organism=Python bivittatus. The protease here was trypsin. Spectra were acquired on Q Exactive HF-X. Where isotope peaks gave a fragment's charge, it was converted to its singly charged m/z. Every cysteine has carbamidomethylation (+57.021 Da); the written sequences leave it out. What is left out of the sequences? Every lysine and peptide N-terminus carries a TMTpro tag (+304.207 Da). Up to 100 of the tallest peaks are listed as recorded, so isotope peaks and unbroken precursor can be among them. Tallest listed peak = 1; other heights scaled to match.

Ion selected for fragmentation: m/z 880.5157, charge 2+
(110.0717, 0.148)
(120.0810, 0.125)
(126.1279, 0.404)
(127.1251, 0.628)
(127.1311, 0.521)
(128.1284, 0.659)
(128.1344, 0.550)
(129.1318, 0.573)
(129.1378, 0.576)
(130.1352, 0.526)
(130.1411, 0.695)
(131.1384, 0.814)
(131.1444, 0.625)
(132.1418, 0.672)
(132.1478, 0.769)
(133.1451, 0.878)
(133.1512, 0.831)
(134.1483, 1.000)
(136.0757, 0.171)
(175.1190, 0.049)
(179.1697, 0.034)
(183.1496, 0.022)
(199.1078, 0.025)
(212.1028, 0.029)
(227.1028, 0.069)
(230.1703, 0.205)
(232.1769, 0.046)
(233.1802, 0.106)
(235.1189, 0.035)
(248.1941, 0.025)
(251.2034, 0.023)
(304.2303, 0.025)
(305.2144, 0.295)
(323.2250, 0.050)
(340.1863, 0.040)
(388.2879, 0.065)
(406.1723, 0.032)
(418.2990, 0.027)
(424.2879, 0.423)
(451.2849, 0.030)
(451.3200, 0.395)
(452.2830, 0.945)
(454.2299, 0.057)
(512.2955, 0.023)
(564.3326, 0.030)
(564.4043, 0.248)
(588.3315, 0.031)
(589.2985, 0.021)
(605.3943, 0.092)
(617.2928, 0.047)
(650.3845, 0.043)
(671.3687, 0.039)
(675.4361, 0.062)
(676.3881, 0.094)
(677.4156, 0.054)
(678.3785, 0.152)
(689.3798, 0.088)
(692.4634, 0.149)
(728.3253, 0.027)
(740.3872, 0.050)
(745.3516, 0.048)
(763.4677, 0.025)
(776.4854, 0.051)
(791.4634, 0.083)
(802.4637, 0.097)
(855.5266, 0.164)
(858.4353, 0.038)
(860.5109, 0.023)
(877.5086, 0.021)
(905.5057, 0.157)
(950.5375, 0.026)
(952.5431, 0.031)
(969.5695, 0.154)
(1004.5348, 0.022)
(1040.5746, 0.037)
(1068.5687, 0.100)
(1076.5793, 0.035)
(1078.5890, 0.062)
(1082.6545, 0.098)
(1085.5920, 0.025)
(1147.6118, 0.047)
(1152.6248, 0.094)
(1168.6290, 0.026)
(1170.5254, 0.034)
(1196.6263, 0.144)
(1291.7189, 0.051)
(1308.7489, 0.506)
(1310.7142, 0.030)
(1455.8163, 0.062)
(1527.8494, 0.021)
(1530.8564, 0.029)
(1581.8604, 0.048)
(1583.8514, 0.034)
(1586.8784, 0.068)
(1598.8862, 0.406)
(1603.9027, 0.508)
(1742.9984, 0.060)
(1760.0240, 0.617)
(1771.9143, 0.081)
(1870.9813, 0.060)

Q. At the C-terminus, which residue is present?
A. Lysine, symbol K.

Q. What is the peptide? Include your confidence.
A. FPELNYQLK (near certain)

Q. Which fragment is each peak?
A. y1 at 451.3200 | y2 at 564.4043 | y3 at 692.4634 | y4 at 855.5266 | y5 at 969.5695 | y6 at 1082.6545 | y8 at 1308.7489 | b1 at 452.2830 | b3 at 678.3785 | b4 at 791.4634 | b5 at 905.5057 | b6 at 1068.5687 | b7 at 1196.6263 | y3-NH3 at 675.4361 | y5-NH3 at 952.5431 | a1 at 424.2879 | a3 at 650.3845 | a4 at 763.4677 | a5 at 877.5086 | a6 at 1040.5746 | a7 at 1168.6290 | precursor at 1760.0240 | internal PE-CO at 199.1078 | internal PE at 227.1028 | internal PEL at 340.1863 | internal NYQ at 406.1723 | internal PELN at 454.2299 | internal PELNY at 617.2928 | internal PELNYQ at 745.3516 | F immonium at 120.0810 | Y immonium at 136.0757 | cleaved tag at 305.2144 | tag reporter at 126.1279 | tag reporter at 127.1251 | tag reporter at 127.1311 | tag reporter at 128.1284 | tag reporter at 128.1344 | tag reporter at 129.1318 | tag reporter at 129.1378 | tag reporter at 130.1352 | tag reporter at 130.1411 | tag reporter at 131.1384 | tag reporter at 131.1444 | tag reporter at 132.1418 | tag reporter at 132.1478 | tag reporter at 133.1451 | tag reporter at 133.1512 | tag reporter at 134.1483